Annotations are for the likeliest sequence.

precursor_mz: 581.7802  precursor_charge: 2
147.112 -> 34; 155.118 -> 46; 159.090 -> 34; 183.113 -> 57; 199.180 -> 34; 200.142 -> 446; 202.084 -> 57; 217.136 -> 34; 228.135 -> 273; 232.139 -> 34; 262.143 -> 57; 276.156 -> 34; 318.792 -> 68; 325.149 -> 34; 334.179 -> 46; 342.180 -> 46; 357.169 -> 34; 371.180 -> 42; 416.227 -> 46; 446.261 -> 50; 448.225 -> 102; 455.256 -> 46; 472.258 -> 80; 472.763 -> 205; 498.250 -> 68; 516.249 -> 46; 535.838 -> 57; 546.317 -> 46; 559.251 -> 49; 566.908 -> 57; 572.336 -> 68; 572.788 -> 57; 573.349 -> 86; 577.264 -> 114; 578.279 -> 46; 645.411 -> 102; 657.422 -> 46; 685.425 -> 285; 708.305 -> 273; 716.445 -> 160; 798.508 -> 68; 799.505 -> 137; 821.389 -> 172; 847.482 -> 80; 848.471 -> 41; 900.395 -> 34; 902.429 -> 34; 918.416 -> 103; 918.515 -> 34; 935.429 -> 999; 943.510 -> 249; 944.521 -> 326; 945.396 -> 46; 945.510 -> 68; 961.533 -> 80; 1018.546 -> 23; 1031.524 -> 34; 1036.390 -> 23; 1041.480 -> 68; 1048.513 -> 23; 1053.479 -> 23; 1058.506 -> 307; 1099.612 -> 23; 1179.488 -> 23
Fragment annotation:
147.112: y1+ +K
262.143: y2+ +D
448.225: y3+ +W
577.264: y4+ +E
708.305: y5+ +M
821.389: y6+ +L
935.429: y7+ +N
1048.513: y8+ +L
228.135: b2+ +NL
342.180: b3+ +N
455.256: b4+ +L
559.251: y4-H2O+
918.416: y7-NH3+
516.249: y8-NH3++
325.149: b3-NH3+
200.142: a2+
472.258: int. LNLM
159.090: imm. W
Best hit: NLNLMEWDK
Match probability: 0.99
Other candidates: none
Modifications: none | Molecular formula: C51H79N13O16S | Monoisotopic mass: 1161.5488 Da | Precursor error: -2.6 ppm | Bonds covered: 8 of 8 | Measured neutral mass: 1161.546 Da | Order taken from the database: none
Likely also present: SKGVSLILPSDVVIADK, charge 3, m/z 581.01; its peaks: y4+ 446.261, b7+ 685.425, b8+ 798.508, y9+ 943.510

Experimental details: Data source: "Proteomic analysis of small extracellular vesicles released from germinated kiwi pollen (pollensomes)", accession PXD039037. Taxon: Actinidia chinensis. Proteins were proteolysed with trypsin. Recorded on TripleTOF 6600.